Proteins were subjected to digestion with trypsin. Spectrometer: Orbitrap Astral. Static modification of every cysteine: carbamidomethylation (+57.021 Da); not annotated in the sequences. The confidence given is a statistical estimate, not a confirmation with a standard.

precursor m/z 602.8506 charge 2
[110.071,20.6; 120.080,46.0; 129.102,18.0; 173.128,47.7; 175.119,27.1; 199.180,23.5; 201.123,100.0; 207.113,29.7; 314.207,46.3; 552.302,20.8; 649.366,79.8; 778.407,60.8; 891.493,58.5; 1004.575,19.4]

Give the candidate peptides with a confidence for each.
SLLLEPYTLR
Confidence in the match: secure

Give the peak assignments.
{"a2": 173.128, "y1": 175.119, "b2": 201.123, "b3": 314.207, "y5": 649.366, "y6": 778.407, "y7": 891.493, "y8": 1004.575}

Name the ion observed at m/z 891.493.
At m/z 891.493: y7, corresponding to the last 7 residues (LEPYTLR), charge 1+.

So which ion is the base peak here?
The identity of the m/z 201.123 peak is b2: the first 2 residues (SL), charge 1+.

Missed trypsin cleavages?
Zero missed sites.